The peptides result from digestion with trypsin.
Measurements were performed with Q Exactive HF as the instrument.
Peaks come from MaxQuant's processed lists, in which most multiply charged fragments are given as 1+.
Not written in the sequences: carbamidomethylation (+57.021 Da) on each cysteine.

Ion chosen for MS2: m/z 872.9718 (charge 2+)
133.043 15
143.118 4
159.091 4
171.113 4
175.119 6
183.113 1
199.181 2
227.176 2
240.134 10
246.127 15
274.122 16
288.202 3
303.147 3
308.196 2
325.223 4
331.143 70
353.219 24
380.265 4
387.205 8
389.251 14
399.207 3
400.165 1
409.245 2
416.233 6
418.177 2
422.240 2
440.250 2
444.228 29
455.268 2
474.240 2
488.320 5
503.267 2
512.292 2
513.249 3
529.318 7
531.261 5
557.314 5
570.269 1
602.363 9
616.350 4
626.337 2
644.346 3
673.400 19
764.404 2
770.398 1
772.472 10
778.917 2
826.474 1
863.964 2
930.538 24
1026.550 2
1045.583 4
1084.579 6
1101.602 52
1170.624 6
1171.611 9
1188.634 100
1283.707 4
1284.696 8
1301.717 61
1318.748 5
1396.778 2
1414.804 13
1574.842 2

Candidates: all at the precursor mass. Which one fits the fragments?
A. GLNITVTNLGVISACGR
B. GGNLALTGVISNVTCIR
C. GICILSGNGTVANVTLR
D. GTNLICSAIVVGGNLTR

It is C, GICILSGNGTVANVTLR. Ion types: b and y; matched: 3 for A, 2 for B, 18 for C and 2 for D.

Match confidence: secure
Annotation: 175.12: y1; 288.20: y2; 389.25: y3; 488.32: y4; 602.36: y5; 673.40: y6; 772.47: y7; 930.54: y9; 1101.60: y11; 1188.63: y12; 1301.72: y13; 1414.80: y14; 1574.84: y15; 171.11: b2; 331.14: b3; 444.23: b4; 557.31: b5; 644.35: b6; 1084.58: y11-NH3; 1170.62: y12-H2O; 1171.61: y12-NH3; 1283.71: y13-H2O; 1284.70: y13-NH3; 778.92: y15-H2O 2+; 626.34: b6-H2O; 143.12: a2; 303.15: a3; 416.23: a4; 529.32: a5; 616.35: a6; 863.96: p-H2O 2+; 199.18: int(IL-CO); 227.18: int(IL); 246.13: int(IC-CO); 274.12: int(IC); 387.21: int(ICI); 474.24: int(CILS); 133.04: imm. C(cam)